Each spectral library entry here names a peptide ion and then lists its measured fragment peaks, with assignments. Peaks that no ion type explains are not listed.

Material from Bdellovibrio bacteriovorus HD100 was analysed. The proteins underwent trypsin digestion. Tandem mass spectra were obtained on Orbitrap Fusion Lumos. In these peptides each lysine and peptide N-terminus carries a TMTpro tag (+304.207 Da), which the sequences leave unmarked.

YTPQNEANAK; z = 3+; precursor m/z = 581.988
216.098 (3) <internal NE-CO>
226.081 (6) <internal NE-H2O>
226.118 (14) <internal PQ>
244.092 (6) <internal NE>
297.119 (4) <internal NEA-H2O>
305.214 (10) <intact tag>
315.129 (3) <internal NEA>
340.161 (7) <internal PQN>
440.283 (5) <a1>
451.319 (41) <y1>
468.277 (30) <b1>
469.203 (5) <internal PQNE>
522.356 (29) <y2>
541.330 (8) <a2>
551.313 (16) <b2-H2O>
569.325 (100) <b2>
619.373 (6) <y3-NH3>
636.398 (34) <y3>
690.407 (7) <y4-NH3>
707.439 (16) <y4>
766.437 (7) <a4>
794.434 (32) <b4>
908.474 (4) <b5>
1037.527 (3) <b6>
Assignment confidence: 99%

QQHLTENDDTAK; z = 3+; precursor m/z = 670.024
305.214 (35) <intact tag>
349.698 (100) <b3(2+)>
405.276 (12) <a1>
406.240 (26) <b4(2+)>
433.273 (20) <b1>
447.757 (19) <b5-H2O(2+)>
451.319 (62) <y1>
456.765 (14) <b5(2+)>
522.355 (16) <y2>
561.329 (61) <b2>
623.401 (26) <y3>
664.351 (12) <prec-NH3(3+)>
664.682 (19) <prec-NH3(3+)+i>
698.388 (24) <b3>
853.452 (9) <y5>
1096.533 (13) <y7>
Assignment confidence: 99%

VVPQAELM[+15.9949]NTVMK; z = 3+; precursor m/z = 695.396
201.087 (5) <internal AE>
216.098 (4) <internal NT>
226.118 (12) <internal PQ>
261.126 (3) <internal LM[+15.9949]>
262.085 (6) <internal M[+15.9949]N>
297.155 (5) <internal PQA>
305.214 (14) <intact tag>
314.170 (4) <internal AEL>
345.123 (6) <internal M[+15.9949]NT-H2O>
363.133 (6) <internal M[+15.9949]NT>
376.288 (7) <a1>
404.282 (32) <b1>
426.198 (7) <internal PQAE>
451.319 (58) <y1>
475.357 (4) <a2>
503.351 (100) <b2>
582.360 (75) <y2>
681.427 (29) <y3>
728.461 (22) <b4>
764.464 (3) <y4-H2O>
782.479 (10) <y4>
799.501 (11) <b5>
878.506 (5) <y5-H2O>
879.498 (4) <y5-NH3>
896.517 (10) <y5>
928.540 (41) <b6>
1041.623 (14) <b7>
1043.549 (3) <y6>
Assignment confidence: 99%

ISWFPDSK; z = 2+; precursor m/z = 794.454
305.214 (18) <intact tag>
390.303 (21) <a1>
418.297 (40) <b1>
451.318 (29) <y1>
505.330 (27) <b2>
538.351 (31) <y2>
691.406 (21) <b3>
750.428 (100) <y4>
838.480 (52) <b4>
897.498 (30) <y5>
1050.562 (15) <b6>
1170.606 (28) <y7>
Assignment confidence: 99%

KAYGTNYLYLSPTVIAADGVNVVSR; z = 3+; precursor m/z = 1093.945
262.151 (5) <y2>
277.154 (4) <internal YL>
280.166 (5) <internal LSP-H2O>
298.176 (5) <internal LSP>
361.218 (3) <y3>
486.312 (4) <b3(2+)>
514.824 (4) <b4(2+)>
565.346 (6) <b5(2+)>
613.859 (3) <b6-NH3(2+)>
622.368 (38) <b6(2+)>
703.899 (81) <b7(2+)>
730.421 (47) <y7>
760.441 (100) <b8(2+)>
841.973 (61) <b9(2+)>
842.474 (76) <b9(2+)+i>
845.446 (5) <y8>
898.512 (18) <b10(2+)>
899.016 (34) <b10(2+)+i>
916.484 (16) <y9>
933.526 (10) <b11-NH3(2+)>
942.031 (13) <b11(2+)>
942.531 (21) <b11(2+)+i>
971.619 (5) <b3>
987.520 (26) <y10>
1032.573 (4) <b13-NH3(2+)>
1100.600 (19) <y11>
1300.719 (7) <y13>
1301.723 (7) <y13+i>
1397.773 (45) <y14>
1398.773 (50) <y14+i>
1484.809 (25) <y15>
1485.803 (35) <y15+i>
1597.890 (10) <y16>
1598.896 (17) <y16+i>
1760.955 (7) <y17>
1761.954 (12) <y17+i>
Assignment confidence: 99%

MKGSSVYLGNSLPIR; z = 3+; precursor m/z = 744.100
305.214 (75) <intact tag>
368.228 (54) <y3-NH3>
385.255 (64) <y3>
408.260 (24) <a1>
434.780 (16) <b2(2+)>
436.254 (63) <b1>
550.323 (68) <b5(2+)>
599.859 (93) <b6(2+)>
681.390 (95) <b7(2+)>
737.931 (44) <b8(2+)>
756.437 (100) <y7>
823.463 (38) <b10(2+)>
866.976 (31) <b11(2+)>
869.521 (74) <y8>
898.019 (63) <y14(2+)>
963.542 (25) <b13-NH3(2+)>
1032.570 (75) <y9>
1131.651 (29) <y10>
1218.677 (35) <y11>
1362.735 (64) <y13>
1846.015 (22) <b12>
Assignment confidence: 99%